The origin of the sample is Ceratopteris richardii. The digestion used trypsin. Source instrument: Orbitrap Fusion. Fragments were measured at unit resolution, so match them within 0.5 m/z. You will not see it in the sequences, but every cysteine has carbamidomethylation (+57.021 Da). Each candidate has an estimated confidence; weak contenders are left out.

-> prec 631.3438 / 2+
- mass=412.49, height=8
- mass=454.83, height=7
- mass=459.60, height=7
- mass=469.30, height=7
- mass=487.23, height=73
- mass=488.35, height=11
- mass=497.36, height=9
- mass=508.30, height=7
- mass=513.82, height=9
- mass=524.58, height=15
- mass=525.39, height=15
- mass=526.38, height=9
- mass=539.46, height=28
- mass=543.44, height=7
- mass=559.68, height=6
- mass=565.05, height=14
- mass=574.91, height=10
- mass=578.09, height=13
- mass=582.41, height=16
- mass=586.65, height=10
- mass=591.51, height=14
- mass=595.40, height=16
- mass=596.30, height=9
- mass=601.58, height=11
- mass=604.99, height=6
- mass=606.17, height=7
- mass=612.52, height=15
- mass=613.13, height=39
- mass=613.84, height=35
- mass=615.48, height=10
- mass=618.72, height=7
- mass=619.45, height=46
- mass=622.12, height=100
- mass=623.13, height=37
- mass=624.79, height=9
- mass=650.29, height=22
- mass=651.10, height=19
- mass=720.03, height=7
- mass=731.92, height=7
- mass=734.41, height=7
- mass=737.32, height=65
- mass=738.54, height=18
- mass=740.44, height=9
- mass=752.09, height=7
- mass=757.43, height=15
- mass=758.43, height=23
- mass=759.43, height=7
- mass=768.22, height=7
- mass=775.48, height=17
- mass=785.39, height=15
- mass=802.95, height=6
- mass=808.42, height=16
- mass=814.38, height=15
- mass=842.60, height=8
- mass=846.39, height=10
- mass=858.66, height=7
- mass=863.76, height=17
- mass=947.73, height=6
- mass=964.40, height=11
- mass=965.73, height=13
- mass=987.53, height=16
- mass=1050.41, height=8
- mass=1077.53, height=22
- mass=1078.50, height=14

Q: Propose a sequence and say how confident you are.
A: AILNLSYPDQK
Confidence in the match: 99%

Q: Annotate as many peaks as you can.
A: y4 487.23, y5 650.29, y6 737.32, y8 964.40, y9 1077.53, y9^2 539.46, b5 525.39, b7 775.48, b9 987.53, y4-18 469.30, b5-17 508.30, b7-18 757.43, b7-17 758.43, a5 497.36, precursor-18^2 622.12, y4 isotope 488.35, b7-17 isotope 759.43, y9 isotope 1078.50